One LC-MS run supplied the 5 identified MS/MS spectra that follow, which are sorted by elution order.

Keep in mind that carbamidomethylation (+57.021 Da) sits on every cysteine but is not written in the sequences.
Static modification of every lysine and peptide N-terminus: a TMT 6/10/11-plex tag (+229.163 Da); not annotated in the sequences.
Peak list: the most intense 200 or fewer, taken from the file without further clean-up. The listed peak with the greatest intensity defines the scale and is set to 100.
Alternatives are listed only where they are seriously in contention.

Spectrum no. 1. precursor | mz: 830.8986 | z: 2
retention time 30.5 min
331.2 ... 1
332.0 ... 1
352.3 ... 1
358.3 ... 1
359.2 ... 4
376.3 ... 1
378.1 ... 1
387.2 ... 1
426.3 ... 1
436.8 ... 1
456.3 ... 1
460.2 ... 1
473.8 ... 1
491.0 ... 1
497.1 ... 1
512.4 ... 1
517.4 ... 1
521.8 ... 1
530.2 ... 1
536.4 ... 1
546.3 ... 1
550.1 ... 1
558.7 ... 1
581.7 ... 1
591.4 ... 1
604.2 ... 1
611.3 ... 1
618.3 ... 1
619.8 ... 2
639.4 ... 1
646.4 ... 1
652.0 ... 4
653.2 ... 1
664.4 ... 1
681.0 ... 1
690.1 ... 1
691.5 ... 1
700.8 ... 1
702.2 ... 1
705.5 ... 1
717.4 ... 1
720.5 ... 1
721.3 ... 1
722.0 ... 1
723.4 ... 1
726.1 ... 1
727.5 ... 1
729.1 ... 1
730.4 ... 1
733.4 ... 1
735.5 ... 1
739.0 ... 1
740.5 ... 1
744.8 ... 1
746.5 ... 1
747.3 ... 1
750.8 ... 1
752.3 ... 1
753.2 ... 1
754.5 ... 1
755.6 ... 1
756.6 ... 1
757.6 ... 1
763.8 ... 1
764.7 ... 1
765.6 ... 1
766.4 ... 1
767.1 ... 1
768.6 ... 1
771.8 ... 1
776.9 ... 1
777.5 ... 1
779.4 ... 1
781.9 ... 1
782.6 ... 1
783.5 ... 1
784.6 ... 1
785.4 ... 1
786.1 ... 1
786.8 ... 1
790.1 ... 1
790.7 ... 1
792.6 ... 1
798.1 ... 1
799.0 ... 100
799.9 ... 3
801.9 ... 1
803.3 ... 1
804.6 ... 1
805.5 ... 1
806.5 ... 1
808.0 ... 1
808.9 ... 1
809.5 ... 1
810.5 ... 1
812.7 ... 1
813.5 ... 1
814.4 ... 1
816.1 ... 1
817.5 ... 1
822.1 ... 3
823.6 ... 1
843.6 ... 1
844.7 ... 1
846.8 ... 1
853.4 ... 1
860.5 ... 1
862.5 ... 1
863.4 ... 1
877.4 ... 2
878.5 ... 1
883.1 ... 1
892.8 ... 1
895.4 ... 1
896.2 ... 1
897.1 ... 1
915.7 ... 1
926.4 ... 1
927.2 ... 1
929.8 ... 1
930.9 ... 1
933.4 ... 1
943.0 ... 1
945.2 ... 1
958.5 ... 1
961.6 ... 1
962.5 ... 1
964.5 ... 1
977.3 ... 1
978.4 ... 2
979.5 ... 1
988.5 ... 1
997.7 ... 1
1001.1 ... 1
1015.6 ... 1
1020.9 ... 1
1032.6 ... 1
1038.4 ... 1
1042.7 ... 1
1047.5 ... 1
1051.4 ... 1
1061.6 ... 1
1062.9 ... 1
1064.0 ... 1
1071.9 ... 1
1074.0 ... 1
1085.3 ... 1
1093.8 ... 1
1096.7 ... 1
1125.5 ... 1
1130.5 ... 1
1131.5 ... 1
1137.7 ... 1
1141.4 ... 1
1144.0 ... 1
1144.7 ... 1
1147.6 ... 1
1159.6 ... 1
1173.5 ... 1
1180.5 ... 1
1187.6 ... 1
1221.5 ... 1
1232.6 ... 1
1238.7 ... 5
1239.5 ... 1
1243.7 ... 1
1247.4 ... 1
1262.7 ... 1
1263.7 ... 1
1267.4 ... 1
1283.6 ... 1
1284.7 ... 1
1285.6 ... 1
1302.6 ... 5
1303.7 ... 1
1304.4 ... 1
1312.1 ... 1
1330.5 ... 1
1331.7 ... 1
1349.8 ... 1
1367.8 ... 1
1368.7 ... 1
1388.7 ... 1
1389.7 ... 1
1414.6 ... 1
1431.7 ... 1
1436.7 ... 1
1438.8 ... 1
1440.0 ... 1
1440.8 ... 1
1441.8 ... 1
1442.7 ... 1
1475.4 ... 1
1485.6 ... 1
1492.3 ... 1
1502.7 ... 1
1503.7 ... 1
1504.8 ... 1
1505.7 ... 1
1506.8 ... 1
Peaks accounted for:
y8 1302.6
y8²⁺ 652.0
prec-H2O²⁺ 822.1
y8 isotope 1303.7
Top hit: EPYM[+15.9949]CAQCK [strong, 90%]
Modified residues: oxidation on M4; Molecular formula: C64[13C]8H115N15[15N]2O21S3; Calculated mass: 1659.7825 Da; Error: +0.1 ppm; Intensity explained: 7%; Precursor neutral mass: 1659.783 Da

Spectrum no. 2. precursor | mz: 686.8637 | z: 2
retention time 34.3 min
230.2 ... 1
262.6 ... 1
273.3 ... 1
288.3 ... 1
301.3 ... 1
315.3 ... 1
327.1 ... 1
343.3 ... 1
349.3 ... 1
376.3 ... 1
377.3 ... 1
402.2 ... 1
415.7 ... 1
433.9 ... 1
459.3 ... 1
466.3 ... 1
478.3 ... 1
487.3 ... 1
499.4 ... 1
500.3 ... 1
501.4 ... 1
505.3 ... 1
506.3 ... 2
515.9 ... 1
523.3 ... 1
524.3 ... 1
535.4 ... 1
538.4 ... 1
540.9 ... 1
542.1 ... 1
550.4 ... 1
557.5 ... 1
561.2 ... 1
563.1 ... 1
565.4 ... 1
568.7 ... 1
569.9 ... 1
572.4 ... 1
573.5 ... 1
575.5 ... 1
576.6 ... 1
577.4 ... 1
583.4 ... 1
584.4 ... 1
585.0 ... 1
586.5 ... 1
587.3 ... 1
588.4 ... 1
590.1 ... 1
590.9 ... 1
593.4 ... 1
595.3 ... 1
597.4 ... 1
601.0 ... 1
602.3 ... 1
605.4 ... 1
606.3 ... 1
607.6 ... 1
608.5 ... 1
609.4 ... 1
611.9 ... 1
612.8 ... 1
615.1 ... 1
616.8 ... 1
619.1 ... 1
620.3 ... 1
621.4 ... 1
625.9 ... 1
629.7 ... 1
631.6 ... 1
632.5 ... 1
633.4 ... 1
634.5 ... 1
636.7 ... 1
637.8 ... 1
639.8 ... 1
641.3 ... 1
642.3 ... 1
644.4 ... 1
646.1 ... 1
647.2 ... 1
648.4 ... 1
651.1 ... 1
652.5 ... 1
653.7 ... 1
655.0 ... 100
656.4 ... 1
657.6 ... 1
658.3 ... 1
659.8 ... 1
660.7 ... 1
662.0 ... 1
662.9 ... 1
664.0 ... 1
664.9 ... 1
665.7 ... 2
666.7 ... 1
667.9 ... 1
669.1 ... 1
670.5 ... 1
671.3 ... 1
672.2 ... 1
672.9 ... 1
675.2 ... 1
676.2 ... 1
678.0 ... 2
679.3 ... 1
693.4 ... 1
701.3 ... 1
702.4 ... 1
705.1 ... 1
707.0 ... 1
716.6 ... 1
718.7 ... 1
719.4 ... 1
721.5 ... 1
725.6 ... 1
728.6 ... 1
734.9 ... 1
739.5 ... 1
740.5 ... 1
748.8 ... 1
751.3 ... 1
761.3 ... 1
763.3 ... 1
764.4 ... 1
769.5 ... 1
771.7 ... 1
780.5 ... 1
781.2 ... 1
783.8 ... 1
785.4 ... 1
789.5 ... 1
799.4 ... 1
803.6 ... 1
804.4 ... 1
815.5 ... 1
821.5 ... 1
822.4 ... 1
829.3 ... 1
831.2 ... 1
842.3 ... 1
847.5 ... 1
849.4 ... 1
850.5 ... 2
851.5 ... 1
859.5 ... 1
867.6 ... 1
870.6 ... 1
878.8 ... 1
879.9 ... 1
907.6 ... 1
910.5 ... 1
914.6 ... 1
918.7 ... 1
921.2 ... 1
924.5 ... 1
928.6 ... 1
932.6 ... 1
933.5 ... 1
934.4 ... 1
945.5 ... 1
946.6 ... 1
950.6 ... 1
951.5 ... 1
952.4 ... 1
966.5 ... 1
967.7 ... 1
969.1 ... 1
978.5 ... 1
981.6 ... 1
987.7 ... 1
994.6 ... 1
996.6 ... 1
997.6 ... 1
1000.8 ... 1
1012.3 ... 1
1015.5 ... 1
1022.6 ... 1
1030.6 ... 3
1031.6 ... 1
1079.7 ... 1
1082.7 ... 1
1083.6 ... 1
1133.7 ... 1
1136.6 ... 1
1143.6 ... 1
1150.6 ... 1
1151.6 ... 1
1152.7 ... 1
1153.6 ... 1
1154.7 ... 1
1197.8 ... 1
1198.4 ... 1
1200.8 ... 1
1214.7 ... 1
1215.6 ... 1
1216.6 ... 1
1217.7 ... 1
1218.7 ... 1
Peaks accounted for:
prec-H2O²⁺ 678.0
Top hit: FESQEM[+15.9949]K [strong, 90%]
Modified residues: oxidation on M6; Molecular formula: C54[13C]8H99N11[15N]2O19S; Calculated mass: 1371.7110 Da; Error: +1.3 ppm; Intensity explained: 1%; Precursor neutral mass: 1371.713 Da

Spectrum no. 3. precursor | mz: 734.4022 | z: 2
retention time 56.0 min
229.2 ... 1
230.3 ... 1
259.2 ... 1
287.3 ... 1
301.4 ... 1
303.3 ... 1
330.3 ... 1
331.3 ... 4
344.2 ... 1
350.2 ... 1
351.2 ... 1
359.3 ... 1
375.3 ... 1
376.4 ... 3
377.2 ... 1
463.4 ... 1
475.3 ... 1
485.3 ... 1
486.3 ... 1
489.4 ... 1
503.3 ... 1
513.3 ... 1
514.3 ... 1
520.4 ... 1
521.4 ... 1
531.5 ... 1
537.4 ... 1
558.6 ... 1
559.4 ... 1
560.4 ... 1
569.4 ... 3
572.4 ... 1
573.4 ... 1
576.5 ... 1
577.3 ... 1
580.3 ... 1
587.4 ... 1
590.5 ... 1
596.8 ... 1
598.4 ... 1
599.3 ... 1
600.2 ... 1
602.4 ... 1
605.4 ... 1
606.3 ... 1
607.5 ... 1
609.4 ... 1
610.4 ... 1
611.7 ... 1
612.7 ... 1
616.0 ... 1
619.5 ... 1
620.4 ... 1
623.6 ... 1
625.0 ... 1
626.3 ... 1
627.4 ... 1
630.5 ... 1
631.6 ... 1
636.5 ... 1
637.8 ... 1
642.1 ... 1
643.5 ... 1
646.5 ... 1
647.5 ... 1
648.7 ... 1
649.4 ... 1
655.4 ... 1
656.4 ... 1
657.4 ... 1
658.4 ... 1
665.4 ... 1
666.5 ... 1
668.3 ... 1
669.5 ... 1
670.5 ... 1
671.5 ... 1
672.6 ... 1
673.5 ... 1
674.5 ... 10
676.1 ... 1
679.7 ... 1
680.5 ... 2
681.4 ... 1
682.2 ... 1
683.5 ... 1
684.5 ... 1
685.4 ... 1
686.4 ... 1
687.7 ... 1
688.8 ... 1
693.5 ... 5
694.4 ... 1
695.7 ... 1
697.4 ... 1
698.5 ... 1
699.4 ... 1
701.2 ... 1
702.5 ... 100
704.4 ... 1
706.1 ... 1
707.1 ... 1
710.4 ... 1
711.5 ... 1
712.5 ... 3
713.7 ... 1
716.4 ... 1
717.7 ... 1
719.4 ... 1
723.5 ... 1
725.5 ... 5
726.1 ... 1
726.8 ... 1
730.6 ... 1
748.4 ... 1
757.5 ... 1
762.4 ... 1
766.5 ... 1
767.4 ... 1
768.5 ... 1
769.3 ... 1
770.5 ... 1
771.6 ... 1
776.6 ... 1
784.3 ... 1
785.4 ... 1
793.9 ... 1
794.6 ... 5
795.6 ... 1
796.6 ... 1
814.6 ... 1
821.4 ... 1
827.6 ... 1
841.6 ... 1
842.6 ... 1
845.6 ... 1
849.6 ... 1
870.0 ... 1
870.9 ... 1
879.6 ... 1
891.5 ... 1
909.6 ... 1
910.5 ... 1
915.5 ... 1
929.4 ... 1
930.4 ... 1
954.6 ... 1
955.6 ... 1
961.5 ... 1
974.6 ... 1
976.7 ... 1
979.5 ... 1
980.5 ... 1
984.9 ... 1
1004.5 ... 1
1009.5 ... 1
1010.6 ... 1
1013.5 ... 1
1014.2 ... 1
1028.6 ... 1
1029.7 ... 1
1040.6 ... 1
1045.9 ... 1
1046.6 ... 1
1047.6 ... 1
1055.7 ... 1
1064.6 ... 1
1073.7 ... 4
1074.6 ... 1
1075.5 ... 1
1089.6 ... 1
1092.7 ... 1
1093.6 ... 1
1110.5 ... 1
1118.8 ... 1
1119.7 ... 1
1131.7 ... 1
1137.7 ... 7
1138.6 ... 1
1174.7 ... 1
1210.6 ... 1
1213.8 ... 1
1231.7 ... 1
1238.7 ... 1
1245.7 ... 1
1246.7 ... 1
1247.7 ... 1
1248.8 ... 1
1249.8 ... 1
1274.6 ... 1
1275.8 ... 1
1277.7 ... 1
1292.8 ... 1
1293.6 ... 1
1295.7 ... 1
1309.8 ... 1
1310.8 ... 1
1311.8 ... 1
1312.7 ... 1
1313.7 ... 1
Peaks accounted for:
y1 +K 376.4
y5 794.6
y8 +PMD 1137.7
y8²⁺ 569.4
b1 +T 331.3
b4 +PMD 674.5
prec-H2O²⁺ 725.5
y1 isotope 377.2
y5 isotope 795.6
y8 isotope 1138.6
Top hit: TPMDM[+15.9949]GTIK [strong, 90%]
Modified residues: oxidation on M5; Molecular formula: C57[13C]8H112N12[15N]2O19S2; Calculated mass: 1466.7879 Da; Error: +1.3 ppm; Intensity explained: 19%; Precursor neutral mass: 1466.790 Da

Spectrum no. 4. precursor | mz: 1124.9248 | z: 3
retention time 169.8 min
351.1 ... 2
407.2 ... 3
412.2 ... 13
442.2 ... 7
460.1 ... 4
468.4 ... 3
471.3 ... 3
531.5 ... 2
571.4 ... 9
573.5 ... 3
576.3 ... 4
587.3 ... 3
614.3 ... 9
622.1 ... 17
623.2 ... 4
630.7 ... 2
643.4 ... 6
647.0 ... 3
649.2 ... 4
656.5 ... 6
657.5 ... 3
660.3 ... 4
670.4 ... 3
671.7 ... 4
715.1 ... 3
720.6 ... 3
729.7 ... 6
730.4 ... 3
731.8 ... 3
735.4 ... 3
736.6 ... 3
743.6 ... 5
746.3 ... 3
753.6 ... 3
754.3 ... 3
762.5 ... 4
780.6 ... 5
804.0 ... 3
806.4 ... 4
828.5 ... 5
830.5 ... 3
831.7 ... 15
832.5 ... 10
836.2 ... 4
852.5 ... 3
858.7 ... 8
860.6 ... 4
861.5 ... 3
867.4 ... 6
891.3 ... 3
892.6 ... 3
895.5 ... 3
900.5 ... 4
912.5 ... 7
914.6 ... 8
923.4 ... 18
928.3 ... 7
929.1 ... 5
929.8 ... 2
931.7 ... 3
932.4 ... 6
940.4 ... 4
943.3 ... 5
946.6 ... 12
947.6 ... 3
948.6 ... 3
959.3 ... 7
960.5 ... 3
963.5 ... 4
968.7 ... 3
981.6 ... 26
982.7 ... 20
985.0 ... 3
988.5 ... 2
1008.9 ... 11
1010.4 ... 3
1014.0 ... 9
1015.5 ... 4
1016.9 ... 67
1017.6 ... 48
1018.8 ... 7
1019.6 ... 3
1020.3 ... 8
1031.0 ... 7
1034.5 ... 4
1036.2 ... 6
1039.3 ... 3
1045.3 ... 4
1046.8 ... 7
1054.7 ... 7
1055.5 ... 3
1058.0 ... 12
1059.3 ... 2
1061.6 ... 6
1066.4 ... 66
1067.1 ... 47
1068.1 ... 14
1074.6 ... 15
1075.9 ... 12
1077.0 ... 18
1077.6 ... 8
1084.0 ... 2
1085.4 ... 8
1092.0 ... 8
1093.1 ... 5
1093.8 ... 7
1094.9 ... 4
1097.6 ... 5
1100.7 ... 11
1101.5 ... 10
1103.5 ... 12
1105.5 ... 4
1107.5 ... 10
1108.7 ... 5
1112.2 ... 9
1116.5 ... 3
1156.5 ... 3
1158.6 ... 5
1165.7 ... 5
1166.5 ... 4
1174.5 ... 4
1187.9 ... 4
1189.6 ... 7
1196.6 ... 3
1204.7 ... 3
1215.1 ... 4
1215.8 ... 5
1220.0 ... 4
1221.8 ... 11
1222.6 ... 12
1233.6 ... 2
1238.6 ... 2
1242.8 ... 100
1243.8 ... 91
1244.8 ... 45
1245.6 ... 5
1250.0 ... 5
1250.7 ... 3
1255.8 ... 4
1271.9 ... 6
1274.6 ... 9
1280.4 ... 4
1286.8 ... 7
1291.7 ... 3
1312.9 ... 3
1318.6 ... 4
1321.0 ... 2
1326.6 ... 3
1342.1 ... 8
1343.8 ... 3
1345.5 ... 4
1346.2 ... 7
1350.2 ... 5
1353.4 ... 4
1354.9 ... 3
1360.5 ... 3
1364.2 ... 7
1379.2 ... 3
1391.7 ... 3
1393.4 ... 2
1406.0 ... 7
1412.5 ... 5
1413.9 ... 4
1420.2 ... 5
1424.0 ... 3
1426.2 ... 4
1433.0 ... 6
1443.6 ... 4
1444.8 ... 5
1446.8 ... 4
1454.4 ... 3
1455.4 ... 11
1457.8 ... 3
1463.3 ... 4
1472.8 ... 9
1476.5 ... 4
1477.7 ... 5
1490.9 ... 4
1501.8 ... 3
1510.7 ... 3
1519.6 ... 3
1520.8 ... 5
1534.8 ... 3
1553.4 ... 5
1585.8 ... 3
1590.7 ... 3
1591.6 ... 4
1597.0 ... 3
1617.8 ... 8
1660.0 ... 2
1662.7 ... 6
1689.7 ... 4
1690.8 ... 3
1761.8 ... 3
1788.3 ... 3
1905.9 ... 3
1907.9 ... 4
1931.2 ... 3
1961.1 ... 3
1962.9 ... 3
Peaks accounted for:
y6 831.7
y7 +D 946.6
y8 +A 1017.6
y9 +G 1074.6
y11 +PA 1242.8
y11²⁺ 622.1
b4 656.5
b5 +S 743.6
b6 +D 858.7
b17 1961.1
b18²⁺ +A 1016.9
b19²⁺ +V 1066.4
b9-H2O 1165.7
b4 isotope 657.5
y6 isotope 832.5
y7 isotope 947.6
y8 isotope 1018.8
b9-H2O isotope 1166.5
y11 isotope 1243.8
Top hit: IVTISDPNNAGCSATMVAVPAGADPSTVAK [strong, 90%]
Modified residues: only the fixed ones; Molecular formula: C138[13C]8H244N36[15N]2O48S2; Calculated mass: 3371.7471 Da; Error: +1.6 ppm; Intensity explained: 33%; Precursor neutral mass: 3371.753 Da

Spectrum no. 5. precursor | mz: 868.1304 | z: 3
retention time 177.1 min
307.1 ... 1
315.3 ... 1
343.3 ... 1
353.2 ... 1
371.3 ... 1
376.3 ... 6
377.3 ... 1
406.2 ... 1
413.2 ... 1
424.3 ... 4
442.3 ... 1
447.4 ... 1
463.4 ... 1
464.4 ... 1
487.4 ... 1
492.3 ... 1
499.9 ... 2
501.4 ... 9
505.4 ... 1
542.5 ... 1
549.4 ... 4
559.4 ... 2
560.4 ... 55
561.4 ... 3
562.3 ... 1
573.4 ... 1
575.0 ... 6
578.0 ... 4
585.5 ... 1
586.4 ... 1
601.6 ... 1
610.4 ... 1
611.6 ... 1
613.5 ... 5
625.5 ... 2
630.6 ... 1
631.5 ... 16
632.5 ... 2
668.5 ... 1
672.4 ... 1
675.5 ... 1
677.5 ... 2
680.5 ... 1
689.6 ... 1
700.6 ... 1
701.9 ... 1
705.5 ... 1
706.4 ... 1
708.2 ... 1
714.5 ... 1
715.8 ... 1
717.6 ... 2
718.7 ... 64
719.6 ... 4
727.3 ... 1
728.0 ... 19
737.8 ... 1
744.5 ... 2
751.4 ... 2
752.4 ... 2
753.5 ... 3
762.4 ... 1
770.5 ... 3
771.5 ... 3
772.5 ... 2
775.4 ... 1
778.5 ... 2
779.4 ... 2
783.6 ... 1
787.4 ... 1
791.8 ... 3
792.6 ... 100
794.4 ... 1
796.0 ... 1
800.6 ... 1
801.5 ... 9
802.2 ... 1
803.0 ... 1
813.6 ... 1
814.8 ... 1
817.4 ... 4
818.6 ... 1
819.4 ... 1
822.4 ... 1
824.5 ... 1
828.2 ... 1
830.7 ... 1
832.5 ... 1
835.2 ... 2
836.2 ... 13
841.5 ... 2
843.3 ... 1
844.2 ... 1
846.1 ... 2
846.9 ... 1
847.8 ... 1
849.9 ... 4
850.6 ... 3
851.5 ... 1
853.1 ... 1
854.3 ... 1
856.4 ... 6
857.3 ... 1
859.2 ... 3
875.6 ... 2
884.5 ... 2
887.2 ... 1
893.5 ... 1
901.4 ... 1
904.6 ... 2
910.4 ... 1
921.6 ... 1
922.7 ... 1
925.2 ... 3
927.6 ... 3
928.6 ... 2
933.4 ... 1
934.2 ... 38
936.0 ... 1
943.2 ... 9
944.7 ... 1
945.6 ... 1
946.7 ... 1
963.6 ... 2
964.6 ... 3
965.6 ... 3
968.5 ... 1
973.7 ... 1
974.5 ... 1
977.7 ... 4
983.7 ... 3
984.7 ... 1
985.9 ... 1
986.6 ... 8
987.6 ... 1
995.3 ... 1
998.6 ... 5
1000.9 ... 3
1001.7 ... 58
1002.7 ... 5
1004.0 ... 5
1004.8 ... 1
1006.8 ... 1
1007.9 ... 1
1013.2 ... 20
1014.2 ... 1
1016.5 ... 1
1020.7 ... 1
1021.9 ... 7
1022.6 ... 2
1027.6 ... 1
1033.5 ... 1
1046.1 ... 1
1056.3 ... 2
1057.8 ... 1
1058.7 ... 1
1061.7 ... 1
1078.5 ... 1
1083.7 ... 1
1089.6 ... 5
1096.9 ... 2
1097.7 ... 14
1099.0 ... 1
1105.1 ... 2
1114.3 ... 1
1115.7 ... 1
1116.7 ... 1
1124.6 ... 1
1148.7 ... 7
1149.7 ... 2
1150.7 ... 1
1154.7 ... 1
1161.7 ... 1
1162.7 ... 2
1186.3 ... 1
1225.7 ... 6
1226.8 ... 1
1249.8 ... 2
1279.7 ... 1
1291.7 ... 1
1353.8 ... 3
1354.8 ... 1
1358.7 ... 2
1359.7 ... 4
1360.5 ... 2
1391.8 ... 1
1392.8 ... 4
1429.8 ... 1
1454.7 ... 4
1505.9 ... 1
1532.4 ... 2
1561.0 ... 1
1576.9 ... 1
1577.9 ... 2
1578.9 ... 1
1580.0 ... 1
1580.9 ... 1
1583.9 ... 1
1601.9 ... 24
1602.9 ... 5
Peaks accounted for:
y1 +K 376.3
y3 +PS 560.4
y4 +A 631.5
y8 1001.7
y8²⁺ 501.4
y9 +F 1148.7
y9²⁺ 575.0
y13²⁺ 753.5
b5 927.6
b6 +A 998.6
b7 +V 1097.7
b9 +GA 1225.7
b10 +Q 1353.8
b10²⁺ 677.5
b11 +T 1454.7
b11²⁺ 728.0
b12 +F 1601.9
b12²⁺ 801.5
b13²⁺ +P 849.9
b15²⁺ +SV 943.2
b16²⁺ +S 986.6
y8-H2O 983.7
y13-H2O²⁺ 744.5
b12-H2O²⁺ 792.6
b15-H2O²⁺ 934.2
b16-H2O²⁺ 977.7
b17-H2O²⁺ 1013.2
y5 or b11-H2O²⁺ 718.7
y3 isotope 561.4
y4 isotope 632.5
y8-H2O isotope 984.7
y8 isotope 1002.7
y9 isotope 1149.7
b9 isotope 1226.8
b10 isotope 1354.8
b12 isotope 1602.9
Top hit: FQYCVAVGAQTFPSVSAPSK [very strong, 99%]
Modified residues: only the fixed ones; Molecular formula: C113[13C]8H186N26[15N]2O33S; Calculated mass: 2601.3667 Da; Error: +1.0 ppm; Intensity explained: 67%; Precursor neutral mass: 2601.369 Da

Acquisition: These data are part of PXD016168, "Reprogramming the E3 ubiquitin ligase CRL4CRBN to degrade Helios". The origin of the sample is Homo sapiens. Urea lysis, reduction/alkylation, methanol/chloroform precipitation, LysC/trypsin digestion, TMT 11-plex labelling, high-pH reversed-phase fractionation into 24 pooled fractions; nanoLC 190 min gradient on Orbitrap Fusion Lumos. The sample: run type: fraction series; strain: Jurkat; material: cells; health: T-cell acute lymphoblastic leukemia cell line; time: 4 hours; tmt channels: vehicle (DMSO) x3, ALV1 1 µM, ALV2 1 µM; fraction: 19. Enzyme used for proteolysis: trypsin. Instrument: Orbitrap Fusion Lumos (fragmentation by CID). Fragment m/z values are accurate only to about 0.5.